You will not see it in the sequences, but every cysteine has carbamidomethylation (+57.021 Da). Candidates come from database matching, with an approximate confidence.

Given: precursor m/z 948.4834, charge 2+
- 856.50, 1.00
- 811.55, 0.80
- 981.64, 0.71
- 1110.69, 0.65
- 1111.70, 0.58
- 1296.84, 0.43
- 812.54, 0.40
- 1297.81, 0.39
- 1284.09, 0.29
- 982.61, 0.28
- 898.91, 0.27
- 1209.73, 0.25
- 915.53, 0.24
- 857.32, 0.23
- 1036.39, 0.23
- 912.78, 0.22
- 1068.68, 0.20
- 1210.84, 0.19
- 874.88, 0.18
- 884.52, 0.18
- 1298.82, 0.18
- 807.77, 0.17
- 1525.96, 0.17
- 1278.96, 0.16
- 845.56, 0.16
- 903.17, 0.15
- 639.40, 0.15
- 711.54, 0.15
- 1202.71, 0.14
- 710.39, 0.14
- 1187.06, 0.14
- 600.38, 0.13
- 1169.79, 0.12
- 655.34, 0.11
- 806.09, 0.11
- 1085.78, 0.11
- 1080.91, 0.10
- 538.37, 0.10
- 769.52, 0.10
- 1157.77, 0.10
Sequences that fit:
#1 VNSADLSVEGITATDYLK (0.99)
Theoretical neutral mass: 1894.9524 Da | Bond coverage: 8 of 17 | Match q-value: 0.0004 | Observed mass: 1894.952 Da
Explained peaks:
m/z 538.37: y4
m/z 600.38: b6
m/z 639.40: y5
m/z 710.39: y6
m/z 769.52: b8-17
m/z 811.55: y7
m/z 812.54: y7 iso1
m/z 915.53: b9
m/z 981.64: y9
m/z 982.61: y9 iso1
m/z 1068.68: b11-17
m/z 1085.78: b11
m/z 1110.69: y10
m/z 1209.73: y11
m/z 1210.84: y11 iso1
m/z 1296.84: y12
m/z 1297.81: y12 iso1

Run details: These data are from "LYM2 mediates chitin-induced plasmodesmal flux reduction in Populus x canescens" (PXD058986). The sample analysed here came from Populus tremula x Populus alba. Leaf extract chitin magnetic-bead pull-down, SDS-PAGE, excised gel region in-gel trypsin digest, C18 stage tip; nanoLC on Acclaim PepMap RSLC, Orbitrap Velos Pro, data-dependent top15 CID in ion trap (MaxQuant peak lists). The sample: strain: INRA 717-1B4; material: leaf; extract: chitin bead affinity pull-down, SDS-PAGE gel slice in-gel tryptic digest. Proteins were cut into peptides with trypsin. The data come from LTQ Orbitrap Velos. Fragments were measured at unit resolution, so match them within 0.5 m/z.